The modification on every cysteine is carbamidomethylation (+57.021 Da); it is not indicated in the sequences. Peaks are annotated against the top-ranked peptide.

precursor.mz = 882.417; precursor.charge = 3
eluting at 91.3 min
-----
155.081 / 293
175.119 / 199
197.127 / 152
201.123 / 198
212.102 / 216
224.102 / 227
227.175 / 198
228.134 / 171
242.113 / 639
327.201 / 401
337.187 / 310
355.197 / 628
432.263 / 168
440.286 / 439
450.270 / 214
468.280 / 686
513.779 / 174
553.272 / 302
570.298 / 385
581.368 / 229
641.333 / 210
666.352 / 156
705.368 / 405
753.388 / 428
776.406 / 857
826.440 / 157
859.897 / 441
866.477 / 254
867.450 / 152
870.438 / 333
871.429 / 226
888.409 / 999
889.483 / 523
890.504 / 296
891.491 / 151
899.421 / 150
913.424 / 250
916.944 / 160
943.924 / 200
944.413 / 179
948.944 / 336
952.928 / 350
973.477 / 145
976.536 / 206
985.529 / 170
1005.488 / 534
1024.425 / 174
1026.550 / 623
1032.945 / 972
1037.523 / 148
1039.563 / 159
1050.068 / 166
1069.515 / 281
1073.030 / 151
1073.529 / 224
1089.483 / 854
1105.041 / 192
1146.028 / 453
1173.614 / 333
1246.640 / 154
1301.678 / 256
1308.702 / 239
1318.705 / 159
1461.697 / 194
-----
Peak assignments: 175.119 y1 +R, 705.368 y6, 776.406 y7 +A, 889.483 y8 +L, 1026.550 y9 +H, 513.779 y9^2, 1173.614 y10 +F, 1301.678 y12 +GA, 1461.697 y13 +C, 859.897 y15^2 +PC, 888.409 y16^2 +G, 952.928 y17^2 +E, 1032.945 y18^2 +C, 1089.483 y19^2 +L, 1146.028 y20^2 +L, 155.081 b2 +PG, 242.113 b3 +S, 355.197 b4 +L, 468.280 b5 +L, 581.368 b6 +L, 870.438 b8 +CE, 943.924 y17-H2O^2, 944.413 y17-NH3^2, 1024.425 y18-NH3^2, 224.102 b3-H2O, 337.187 b4-H2O, 450.270 b5-H2O, 327.201 a4, 440.286 a5, 201.123 internal SL, 227.175 internal LL
Putative peptide: PGSLLLCEGPCCGAFHLACLGLSR (99%)
Mods: only the fixed ones
Monoisotopic mass: 2644.2382 Da
Bond coverage: 16 of 23
Protein: Histone-lysine N-methyltransferase NSD2 (NSD2, O96028)
Species: Homo sapiens
Residues the ladder does not order: P1-G2, P10-C11, G13-A14, C19-S23

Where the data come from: The sample material stems from Homo sapiens. The sample: strain: NB4; material: cells; medium: RPMI-1640; method: label-free nanoLC-MS/MS, Q Exactive, Top10 HCD. Cleavage enzyme: trypsin. Which fragmentation method? HCD.